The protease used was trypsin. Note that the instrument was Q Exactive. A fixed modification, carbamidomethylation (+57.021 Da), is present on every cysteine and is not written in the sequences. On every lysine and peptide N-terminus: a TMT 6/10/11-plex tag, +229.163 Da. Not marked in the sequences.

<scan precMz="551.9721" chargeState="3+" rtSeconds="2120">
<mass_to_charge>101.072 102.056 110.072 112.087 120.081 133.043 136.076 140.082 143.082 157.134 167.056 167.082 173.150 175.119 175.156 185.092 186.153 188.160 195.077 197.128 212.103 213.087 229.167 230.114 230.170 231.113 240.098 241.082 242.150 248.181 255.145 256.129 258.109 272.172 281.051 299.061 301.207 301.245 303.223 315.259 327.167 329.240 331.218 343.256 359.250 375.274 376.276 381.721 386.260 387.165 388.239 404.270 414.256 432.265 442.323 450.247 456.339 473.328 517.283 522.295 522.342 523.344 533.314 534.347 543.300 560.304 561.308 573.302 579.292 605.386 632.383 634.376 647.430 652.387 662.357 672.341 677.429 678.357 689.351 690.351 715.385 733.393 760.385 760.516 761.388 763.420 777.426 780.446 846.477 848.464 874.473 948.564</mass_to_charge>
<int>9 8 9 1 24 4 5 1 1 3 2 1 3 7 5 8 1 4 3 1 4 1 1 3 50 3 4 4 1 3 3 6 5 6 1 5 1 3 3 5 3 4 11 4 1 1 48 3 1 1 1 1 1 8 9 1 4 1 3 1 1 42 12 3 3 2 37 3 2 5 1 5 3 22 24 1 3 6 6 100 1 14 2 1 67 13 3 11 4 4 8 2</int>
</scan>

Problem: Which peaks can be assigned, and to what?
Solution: 376.276 y1, 523.344 y2, 652.387 y3, 780.446 y4, 662.357 y9^2+, 331.218 b1, 432.265 b2, 561.308 b3, 690.351 b4, 761.388 b5, 874.473 b6, 359.250 y1-17, 634.376 y3-18, 763.420 y4-17, 381.721 y4-18^2+, 414.256 b2-18, 543.300 b3-18, 672.341 b4-18, 303.223 a1, 404.270 a2, 533.314 a3, 733.393 a5, 846.477 a6, 230.114 internal-QE-28, 240.098 internal-QE-18, 242.150 internal-IQ, 258.109 internal-QE, 101.072 Imm-Q, 102.056 Imm-E, 120.081 Imm-F, 230.170 intact tag

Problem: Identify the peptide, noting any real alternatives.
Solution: {"TTEEAIQEFK": 0.99}

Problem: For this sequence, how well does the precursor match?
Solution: The calculated m/z comes out at 551.9748, for an error of -5.0 ppm.

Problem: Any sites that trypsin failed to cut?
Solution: Missed sites: 0.

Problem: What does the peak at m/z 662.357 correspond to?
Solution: The annotation at m/z 662.357 is y9^2+, which stands for the last 9 residues (TEEAIQEFK), charge 2+.

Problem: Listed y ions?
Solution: y1, y2, y3, y4 and y9.